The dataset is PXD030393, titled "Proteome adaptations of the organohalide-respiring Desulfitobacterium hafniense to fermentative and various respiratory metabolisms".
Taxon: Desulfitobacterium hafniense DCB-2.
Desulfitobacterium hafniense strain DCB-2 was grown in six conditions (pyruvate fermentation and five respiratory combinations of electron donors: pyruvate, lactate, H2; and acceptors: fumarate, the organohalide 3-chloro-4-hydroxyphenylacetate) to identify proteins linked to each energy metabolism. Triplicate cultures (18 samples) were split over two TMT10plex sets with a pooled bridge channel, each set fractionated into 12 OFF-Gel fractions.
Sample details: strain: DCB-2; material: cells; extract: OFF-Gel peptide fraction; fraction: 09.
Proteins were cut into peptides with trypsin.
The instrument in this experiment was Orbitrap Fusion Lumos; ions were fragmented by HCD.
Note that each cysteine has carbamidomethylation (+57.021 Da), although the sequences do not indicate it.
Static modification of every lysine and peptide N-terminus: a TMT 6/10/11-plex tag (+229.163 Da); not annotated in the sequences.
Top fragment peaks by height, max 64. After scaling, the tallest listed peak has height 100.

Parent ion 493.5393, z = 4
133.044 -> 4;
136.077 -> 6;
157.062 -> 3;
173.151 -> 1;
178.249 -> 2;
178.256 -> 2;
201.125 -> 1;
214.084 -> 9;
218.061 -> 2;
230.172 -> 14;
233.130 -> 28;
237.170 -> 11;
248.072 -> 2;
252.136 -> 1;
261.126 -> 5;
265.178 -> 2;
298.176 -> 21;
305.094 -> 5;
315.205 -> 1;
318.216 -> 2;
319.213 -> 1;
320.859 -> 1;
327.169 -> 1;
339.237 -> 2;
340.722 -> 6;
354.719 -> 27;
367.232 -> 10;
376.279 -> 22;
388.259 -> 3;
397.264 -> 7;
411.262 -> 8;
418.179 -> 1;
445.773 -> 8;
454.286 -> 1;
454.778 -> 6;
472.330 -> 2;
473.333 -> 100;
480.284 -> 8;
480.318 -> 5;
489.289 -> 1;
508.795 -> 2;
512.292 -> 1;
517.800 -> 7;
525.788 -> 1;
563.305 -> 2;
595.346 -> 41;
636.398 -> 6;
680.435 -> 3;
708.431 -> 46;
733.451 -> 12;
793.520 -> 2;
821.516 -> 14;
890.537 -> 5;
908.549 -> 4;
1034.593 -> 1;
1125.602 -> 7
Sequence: HIDLISCGLPYPK
Probability: 0.99
Other candidates: -
Precursor mass error: +10.9 ppm
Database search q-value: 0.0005
Organism: Desulfitobacterium hafniense
Fragment ions:
133.044 -> 4 = immonium C(cam);
136.077 -> 6 = immonium Y;
157.062 -> 3 = n/a;
173.151 -> 1 = n/a;
178.249 -> 2 = n/a;
178.256 -> 2 = n/a;
201.125 -> 1 = internal IS;
214.084 -> 9 = n/a;
218.061 -> 2 = internal CG;
230.172 -> 14 = cleaved tag;
233.130 -> 28 = internal PY-CO;
237.170 -> 11 = y2++;
248.072 -> 2 = internal SC;
252.136 -> 1 = n/a;
261.126 -> 5 = internal PY;
265.178 -> 2 = n/a;
298.176 -> 21 = b3++;
305.094 -> 5 = internal SCG;
315.205 -> 1 = n/a;
318.216 -> 2 = n/a;
319.213 -> 1 = n/a;
320.859 -> 1 = n/a;
327.169 -> 1 = n/a;
339.237 -> 2 = a1;
340.722 -> 6 = n/a;
354.719 -> 27 = b4++;
367.232 -> 10 = b1;
376.279 -> 22 = y1;
388.259 -> 3 = n/a;
397.264 -> 7 = n/a;
411.262 -> 8 = b5++;
418.179 -> 1 = internal ISCG;
445.773 -> 8 = b6-H2O++;
454.286 -> 1 = n/a;
454.778 -> 6 = b6++;
472.330 -> 2 = n/a;
473.333 -> 100 = y2;
480.284 -> 8 = n/a;
480.318 -> 5 = b2;
489.289 -> 1 = n/a;
508.795 -> 2 = n/a;
512.292 -> 1 = n/a;
517.800 -> 7 = n/a;
525.788 -> 1 = b7-H2O++;
563.305 -> 2 = b8++;
595.346 -> 41 = b3;
636.398 -> 6 = y3;
680.435 -> 3 = a4;
708.431 -> 46 = b4;
733.451 -> 12 = y4;
793.520 -> 2 = a5;
821.516 -> 14 = b5;
890.537 -> 5 = b6-H2O;
908.549 -> 4 = b6;
1034.593 -> 1 = n/a;
1125.602 -> 7 = b8